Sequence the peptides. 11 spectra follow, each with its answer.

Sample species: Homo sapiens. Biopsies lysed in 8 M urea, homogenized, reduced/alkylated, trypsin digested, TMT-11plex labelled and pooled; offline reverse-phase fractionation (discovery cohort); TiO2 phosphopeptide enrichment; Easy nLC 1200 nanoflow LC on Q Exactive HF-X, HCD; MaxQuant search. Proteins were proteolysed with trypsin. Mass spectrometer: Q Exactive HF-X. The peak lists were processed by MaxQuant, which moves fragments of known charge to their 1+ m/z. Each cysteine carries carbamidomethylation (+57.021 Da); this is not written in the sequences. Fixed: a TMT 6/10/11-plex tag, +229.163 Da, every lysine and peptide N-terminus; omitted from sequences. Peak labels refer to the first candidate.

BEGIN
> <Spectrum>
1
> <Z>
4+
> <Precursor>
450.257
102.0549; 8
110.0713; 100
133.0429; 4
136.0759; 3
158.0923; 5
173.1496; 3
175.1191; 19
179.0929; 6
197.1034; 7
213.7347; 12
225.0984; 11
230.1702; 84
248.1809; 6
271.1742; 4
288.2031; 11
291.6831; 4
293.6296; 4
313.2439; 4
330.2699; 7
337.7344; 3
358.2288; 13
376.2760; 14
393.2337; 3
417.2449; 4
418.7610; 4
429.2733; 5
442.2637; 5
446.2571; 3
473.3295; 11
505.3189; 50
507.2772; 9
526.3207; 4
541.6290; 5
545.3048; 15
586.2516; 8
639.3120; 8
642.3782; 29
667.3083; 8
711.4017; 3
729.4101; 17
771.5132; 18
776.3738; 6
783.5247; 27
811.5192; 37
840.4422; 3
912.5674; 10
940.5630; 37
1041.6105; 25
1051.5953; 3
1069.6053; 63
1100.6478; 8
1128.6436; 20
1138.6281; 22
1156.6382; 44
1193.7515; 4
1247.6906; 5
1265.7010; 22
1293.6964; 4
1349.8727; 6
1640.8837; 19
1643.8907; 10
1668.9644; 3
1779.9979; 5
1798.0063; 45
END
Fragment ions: 505.3189: y2 +KE; 642.3782: y3 +H; 729.4101: y4 +S; 337.7344: b2^2+ +KS; 811.5192: b3 +H; 940.5630: b4 +E; 1069.6053: b5 +E; 1156.6382: b6 +S; 1293.6964: b7 +H; 711.4017: y4-H2O; 840.4422: y5-H2O; 1051.5953: b5-H2O; 1138.6281: b6-H2O; 783.5247: a3; 912.5674: a4; 1041.6105: a5; 1128.6436: a6; 1265.7010: a7; 1798.0063: p; 197.1034: SH-CO internal; 225.0984: SH internal; 102.0549: E immonium; 110.0713: H immonium; 230.1702: tag ion
Match: KSHEESHKE
Estimated probability: 0.99
Runners-up: n/a
Modified residues: only the fixed ones; Matched intensity: 69%; Species: Homo sapiens; Measured neutral mass: 1796.999 Da

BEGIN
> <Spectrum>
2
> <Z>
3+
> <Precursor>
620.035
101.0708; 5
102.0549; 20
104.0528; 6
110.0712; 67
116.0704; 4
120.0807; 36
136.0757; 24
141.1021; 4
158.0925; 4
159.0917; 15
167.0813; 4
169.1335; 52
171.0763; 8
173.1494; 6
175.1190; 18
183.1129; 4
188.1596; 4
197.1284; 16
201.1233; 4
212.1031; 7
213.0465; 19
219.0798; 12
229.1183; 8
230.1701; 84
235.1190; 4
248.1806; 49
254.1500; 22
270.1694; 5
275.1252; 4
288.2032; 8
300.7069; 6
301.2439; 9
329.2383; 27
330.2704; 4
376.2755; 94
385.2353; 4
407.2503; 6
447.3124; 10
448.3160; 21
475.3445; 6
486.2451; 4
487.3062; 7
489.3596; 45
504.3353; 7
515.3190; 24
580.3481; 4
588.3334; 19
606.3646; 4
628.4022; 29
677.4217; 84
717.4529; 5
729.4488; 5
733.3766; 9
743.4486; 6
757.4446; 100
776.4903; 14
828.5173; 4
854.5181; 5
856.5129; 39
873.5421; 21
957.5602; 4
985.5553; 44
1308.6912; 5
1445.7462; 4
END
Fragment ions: 376.2755: y1 +K; 489.3596: y2 +L; 677.4217: y4 +GM; 776.4903: y5 +V; 873.5421: y6 +P; 329.2383: b1 +V; 515.3190: b2 +W; 628.4022: b3 +L; 757.4446: b4 +E; 856.5129: b5 +V; 985.5553: b6 +E; 301.2439: a1; 729.4488: a4; 828.5173: a5; 957.5602: a6; 169.1335: PV-CO internal; 197.1284: PV internal; 201.1233: EV-CO internal; 229.1183: EV internal; 254.1500: PVG internal; 102.0549: E immonium; 104.0528: M immonium; 159.0917: W immonium; 230.1701: tag ion
Match: VWLEVEPVGMLK
Estimated probability: 0.99
Runners-up: n/a
Modified residues: only the fixed ones; Matched intensity: 64%; Species: Homo sapiens; Measured neutral mass: 1857.083 Da

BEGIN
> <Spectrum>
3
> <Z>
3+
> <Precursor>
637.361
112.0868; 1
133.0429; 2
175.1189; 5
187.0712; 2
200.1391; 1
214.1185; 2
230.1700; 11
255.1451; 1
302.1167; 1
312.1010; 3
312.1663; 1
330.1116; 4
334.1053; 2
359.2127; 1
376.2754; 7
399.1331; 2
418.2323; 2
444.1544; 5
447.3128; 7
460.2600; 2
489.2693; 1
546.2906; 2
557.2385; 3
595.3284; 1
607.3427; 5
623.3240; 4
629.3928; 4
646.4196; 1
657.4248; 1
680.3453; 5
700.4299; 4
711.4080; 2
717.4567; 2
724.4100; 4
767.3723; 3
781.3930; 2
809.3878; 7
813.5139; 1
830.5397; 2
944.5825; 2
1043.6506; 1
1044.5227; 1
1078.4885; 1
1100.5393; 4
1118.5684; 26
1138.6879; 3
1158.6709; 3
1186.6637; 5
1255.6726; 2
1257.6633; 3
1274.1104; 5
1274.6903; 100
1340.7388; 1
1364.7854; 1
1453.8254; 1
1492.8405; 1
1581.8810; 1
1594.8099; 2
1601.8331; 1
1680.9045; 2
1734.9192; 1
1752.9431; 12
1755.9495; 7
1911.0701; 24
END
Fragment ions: 175.1189: y1 +R; 724.4100: y7; 1138.6879: y9 +GK; 1364.7854: y11 +PE; 711.4080: y12^2+ +G; 1492.8405: y13 +A; 418.2323: b2 +GM; 489.2693: b3 +A; 546.2906: b4 +G; 1186.6637: b8; 1340.7388: b10 +PG; 1453.8254: b11 +L; 1581.8810: b12 +Q; 255.1451: y2-NH3; 312.1663: y3-NH3; 1158.6709: a8; 112.0868: R-NH3 immonium; 230.1700: tag ion
Match: GMAGPEGKPGLQGPR
Estimated probability: 0.90
Runners-up: n/a
Modified residues: only the fixed ones; Matched intensity: 14%; Species: Homo sapiens; Measured neutral mass: 1909.061 Da

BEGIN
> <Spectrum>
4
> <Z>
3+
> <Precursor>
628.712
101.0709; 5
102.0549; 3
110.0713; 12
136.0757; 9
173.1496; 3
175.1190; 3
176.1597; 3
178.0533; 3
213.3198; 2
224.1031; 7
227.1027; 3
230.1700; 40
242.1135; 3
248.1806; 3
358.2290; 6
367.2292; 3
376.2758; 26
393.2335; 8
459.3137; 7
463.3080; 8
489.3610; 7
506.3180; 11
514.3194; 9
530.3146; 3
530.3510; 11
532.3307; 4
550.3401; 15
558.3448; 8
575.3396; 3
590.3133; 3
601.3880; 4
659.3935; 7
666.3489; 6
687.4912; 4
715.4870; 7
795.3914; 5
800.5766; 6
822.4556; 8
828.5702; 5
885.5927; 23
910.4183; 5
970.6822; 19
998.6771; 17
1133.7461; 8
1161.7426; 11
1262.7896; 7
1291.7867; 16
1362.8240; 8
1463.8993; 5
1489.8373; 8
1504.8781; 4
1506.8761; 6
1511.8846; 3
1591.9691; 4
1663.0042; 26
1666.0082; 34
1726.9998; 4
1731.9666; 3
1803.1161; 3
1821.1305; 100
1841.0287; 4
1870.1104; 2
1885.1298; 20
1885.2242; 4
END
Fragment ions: 376.2758: y1 +K; 358.2290: b1 +Q; 715.4870: b2 +K; 828.5702: b3 +L; 885.5927: b4 +G; 998.6771: b5 +I; 1161.7426: b6 +Y; 459.3137: y2-CH4SO; 530.3510: y3-CH4SO; 659.3935: y4-CH4SO; 822.4556: y5-CH4SO; 687.4912: a2; 800.5766: a3; 970.6822: a5; 1133.7461: a6; 101.0709: Q immonium; 102.0549: E immonium; 136.0757: Y immonium; 230.1700: tag ion
Match: QKLGIYEAM[+15.9949]K
Estimated probability: 0.99
Runners-up: n/a
Modified residues: oxidation on M9; Matched intensity: 36%; Species: Homo sapiens; Measured neutral mass: 1883.114 Da

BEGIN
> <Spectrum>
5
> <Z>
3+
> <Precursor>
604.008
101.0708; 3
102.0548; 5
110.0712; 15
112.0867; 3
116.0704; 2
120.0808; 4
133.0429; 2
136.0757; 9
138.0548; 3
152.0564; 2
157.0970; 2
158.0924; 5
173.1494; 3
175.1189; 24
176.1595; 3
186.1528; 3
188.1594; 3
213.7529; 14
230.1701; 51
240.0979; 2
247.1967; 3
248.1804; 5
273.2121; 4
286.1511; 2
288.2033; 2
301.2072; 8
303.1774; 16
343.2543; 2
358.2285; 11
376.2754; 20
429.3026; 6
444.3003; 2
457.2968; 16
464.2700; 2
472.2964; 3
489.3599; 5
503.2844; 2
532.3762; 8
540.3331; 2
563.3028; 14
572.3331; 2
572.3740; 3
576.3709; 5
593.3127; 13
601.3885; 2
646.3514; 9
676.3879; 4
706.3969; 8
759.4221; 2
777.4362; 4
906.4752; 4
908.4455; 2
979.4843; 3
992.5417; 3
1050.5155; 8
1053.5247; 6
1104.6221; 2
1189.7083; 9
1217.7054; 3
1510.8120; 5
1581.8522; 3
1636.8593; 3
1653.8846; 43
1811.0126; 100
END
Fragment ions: 175.1189: y1 +R; 532.3762: y2 +K; 1104.6221: y7; 1217.7054: y8 +I; 301.2072: b1 +A; 464.2700: b2 +Y; 593.3127: b3 +E; 706.3969: b4 +I; 158.0924: y1-NH3; 273.2121: a1; 102.0548: E immonium; 112.0867: R-NH3 immonium; 136.0757: Y immonium; 230.1701: tag ion
Match: AYEILSNEEKR
Estimated probability: 0.99
Runners-up: n/a
Modified residues: only the fixed ones; Matched intensity: 27%; Species: Homo sapiens; Measured neutral mass: 1809.002 Da

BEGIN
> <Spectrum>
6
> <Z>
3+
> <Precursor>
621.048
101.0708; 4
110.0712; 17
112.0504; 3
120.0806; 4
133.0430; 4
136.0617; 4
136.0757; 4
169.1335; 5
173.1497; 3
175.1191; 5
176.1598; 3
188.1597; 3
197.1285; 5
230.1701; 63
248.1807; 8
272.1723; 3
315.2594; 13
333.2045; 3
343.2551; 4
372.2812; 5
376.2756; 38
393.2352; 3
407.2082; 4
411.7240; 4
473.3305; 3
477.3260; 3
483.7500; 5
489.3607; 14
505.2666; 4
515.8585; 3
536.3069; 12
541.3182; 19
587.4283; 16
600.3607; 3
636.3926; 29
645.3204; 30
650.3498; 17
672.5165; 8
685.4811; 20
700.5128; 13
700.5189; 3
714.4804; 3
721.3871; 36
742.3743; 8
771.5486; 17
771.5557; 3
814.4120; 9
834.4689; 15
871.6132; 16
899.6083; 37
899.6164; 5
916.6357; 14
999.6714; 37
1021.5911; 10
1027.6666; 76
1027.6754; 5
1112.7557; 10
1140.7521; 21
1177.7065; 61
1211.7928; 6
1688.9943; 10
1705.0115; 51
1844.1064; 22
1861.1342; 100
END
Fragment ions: 376.2756: y1 +K; 536.3069: y2 +C; 650.3498: y3 +N; 721.3871: y4 +A; 834.4689: y5 +I; 587.4283: b1 +K; 700.5128: b2 +L; 771.5486: b3 +A; 899.6083: b4 +Q; 1027.6666: b5 +Q; 1140.7521: b6 +I; 1211.7928: b7 +A; 672.5165: a2; 871.6132: a4; 999.6714: a5; 1112.7557: a6; 1861.1342: p; 101.0708: Q immonium; 133.0430: C(cam) immonium; 230.1701: tag ion
Match: KLAQQIANCK
Estimated probability: 0.99
Runners-up: n/a
Modified residues: only the fixed ones; Matched intensity: 55%; Species: Homo sapiens; Measured neutral mass: 1860.122 Da

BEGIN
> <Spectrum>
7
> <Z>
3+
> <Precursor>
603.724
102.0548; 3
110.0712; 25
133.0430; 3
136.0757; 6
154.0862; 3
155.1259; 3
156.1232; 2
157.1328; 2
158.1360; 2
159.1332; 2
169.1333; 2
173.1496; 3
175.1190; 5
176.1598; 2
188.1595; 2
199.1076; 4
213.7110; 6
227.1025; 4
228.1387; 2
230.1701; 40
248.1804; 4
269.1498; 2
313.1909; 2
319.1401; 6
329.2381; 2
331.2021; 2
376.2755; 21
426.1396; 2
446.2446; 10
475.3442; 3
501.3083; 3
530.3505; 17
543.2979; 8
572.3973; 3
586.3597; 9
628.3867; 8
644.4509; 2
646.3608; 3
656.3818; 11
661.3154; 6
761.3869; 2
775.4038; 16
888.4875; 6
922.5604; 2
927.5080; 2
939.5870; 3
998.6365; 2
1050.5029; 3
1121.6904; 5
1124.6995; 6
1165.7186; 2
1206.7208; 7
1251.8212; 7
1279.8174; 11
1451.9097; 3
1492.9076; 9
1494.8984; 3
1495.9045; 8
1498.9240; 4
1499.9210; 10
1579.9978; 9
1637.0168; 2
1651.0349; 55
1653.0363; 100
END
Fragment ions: 376.2755: y1 +K; 530.3505: y3 +PG; 1165.7186: y6 +FMK; 644.4509: b2 +GK; 922.5604: b4 +FM; 1279.8174: b5 +K; 1251.8212: a5; 230.1701: tag ion
Match: GKFMKPGK
Estimated probability: 0.90
Runners-up: n/a
Modified residues: only the fixed ones; Matched intensity: 20%; Species: Homo sapiens; Measured neutral mass: 1808.150 Da

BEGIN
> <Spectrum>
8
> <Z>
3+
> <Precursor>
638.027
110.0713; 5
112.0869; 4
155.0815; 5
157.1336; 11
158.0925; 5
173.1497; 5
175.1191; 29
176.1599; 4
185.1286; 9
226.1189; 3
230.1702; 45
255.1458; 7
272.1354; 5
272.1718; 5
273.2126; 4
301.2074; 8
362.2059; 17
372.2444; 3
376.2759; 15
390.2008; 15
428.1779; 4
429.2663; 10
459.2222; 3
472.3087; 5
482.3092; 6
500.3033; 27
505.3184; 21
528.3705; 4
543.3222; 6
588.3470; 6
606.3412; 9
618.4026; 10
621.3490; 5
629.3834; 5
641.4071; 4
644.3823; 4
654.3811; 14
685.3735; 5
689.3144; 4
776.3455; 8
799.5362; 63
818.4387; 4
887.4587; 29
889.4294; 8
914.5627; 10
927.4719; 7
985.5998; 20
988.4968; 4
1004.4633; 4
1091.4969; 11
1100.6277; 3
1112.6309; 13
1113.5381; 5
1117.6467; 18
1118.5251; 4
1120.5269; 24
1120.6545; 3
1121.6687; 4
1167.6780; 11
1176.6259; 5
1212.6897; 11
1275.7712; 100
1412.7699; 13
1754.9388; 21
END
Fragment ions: 175.1191: y1 +R; 272.1718: y2 +P; 799.5362: y5 +GLK; 914.5627: y6 +D; 985.5998: y7 +A; 1100.6277: y8 +D; 1412.7699: y12; 301.2074: b1 +A; 372.2444: b2 +A; 429.2663: b3 +G; 500.3033: b4 +A; 654.3811: b6 +PG; 927.4719: b9 +ASD; 1113.5381: b11 +AD; 158.0925: y1-NH3; 255.1458: y2-NH3; 273.2126: a1; 472.3087: a4; 226.1189: GAP internal; 428.1779: PGASD internal; 528.3705: GLK internal; 112.0869: R-NH3 immonium; 230.1702: tag ion
Match: AAGAPGASDADGLKPR
Estimated probability: 0.99
Runners-up: n/a
Modified residues: only the fixed ones; Matched intensity: 39%; Species: Homo sapiens; Measured neutral mass: 1911.059 Da

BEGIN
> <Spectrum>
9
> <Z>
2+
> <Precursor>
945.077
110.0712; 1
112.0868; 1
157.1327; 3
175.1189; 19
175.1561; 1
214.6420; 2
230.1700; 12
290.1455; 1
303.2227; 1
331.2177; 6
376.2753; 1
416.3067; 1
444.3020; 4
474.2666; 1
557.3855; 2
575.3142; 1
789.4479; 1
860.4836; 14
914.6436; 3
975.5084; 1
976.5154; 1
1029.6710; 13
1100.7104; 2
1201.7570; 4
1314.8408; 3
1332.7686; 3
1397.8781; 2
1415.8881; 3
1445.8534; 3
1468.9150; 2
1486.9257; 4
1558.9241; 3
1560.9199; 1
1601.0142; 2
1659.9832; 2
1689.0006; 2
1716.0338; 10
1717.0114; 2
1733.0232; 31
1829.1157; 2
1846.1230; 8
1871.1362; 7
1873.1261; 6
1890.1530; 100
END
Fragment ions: 175.1189: y1 +R; 290.1455: y2 +D; 474.2666: y4 +AL; 575.3142: y5 +T; 789.4479: y7 +TL; 860.4836: y8 +A; 975.5084: y9 +D; 1332.7686: y10 +K; 1445.8534: y11 +L; 1558.9241: y12 +I; 331.2177: b1 +T; 444.3020: b2 +I; 557.3855: b3 +L; 914.6436: b4 +K; 1029.6710: b5 +D; 1100.7104: b6 +A; 1201.7570: b7 +T; 1314.8408: b8 +L; 1415.8881: b9 +T; 1486.9257: b10 +A; 1397.8781: b9-H2O; 1468.9150: b10-H2O; 303.2227: a1; 416.3067: a2; 112.0868: R-NH3 immonium; 230.1700: tag ion; 976.5154: y9 isotope
Match: TILKDATLTALDR
Estimated probability: 0.99
Runners-up: n/a
Modified residues: only the fixed ones; Matched intensity: 38%; Species: Homo sapiens; Measured neutral mass: 1888.139 Da

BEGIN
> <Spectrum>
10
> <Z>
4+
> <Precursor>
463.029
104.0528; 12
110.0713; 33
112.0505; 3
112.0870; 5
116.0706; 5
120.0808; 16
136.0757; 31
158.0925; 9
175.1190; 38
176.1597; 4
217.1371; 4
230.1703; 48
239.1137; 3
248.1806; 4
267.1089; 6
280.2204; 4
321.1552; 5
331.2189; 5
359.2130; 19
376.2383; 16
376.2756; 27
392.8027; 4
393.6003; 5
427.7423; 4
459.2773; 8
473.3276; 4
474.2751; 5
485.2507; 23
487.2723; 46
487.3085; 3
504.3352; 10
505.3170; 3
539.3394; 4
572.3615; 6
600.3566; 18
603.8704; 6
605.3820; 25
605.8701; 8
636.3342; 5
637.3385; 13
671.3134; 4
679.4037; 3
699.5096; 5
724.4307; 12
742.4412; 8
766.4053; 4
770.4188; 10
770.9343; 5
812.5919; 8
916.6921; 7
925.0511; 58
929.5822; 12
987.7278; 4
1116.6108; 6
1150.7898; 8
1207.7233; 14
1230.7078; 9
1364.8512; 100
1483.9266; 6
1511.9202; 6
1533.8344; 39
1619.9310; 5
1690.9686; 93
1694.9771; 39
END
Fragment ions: 175.1190: y1 +R; 485.2507: y3 +FY; 671.3134: y5 +AD; 393.6003: b4^3+; 1364.8512: b6 +AD; 1511.9202: b7 +F; 158.0925: y1-NH3; 321.1552: y2-NH3; 916.6921: a2; 987.7278: a3; 1483.9266: a7; 925.0511: p^2+; 112.0870: R-NH3 immonium; 120.0808: F immonium; 136.0757: Y immonium; 230.1703: tag ion
Match: KKAYADFYR
Estimated probability: 0.95
Runners-up: n/a
Modified residues: only the fixed ones; Matched intensity: 38%; Species: Homo sapiens; Measured neutral mass: 1848.087 Da

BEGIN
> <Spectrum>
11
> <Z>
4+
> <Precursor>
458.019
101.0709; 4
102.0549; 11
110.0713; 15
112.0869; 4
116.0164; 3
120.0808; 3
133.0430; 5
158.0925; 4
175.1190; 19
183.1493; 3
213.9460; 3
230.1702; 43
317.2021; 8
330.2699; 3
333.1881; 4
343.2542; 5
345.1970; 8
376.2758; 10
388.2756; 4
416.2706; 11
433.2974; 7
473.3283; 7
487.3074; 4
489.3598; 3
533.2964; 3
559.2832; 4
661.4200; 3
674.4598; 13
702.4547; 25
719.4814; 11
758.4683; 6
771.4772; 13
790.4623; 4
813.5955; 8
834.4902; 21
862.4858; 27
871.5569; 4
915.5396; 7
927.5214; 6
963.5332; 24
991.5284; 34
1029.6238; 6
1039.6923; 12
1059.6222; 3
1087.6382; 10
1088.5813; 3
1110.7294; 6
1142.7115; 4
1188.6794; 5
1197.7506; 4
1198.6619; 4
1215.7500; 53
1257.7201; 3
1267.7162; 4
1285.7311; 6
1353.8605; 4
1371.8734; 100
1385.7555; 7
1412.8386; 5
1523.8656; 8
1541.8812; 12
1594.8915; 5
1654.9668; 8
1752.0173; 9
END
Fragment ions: 376.2758: y1 +K; 473.3283: y2 +P; 871.5569: y5 +ERI; 1087.6382: y7 +SE; 1188.6794: y8 +T; 1285.7311: y9 +P; 317.2021: b1 +S; 416.2706: b2 +V; 1267.7162: y9-H2O; 388.2756: a2; 101.0709: Q immonium; 102.0549: E immonium; 112.0869: R-NH3 immonium; 230.1702: tag ion
Match: SVQPTSEERIPK
Estimated probability: 0.90
Runners-up: n/a
Modified residues: only the fixed ones; Matched intensity: 19%; Species: Homo sapiens; Measured neutral mass: 1828.047 Da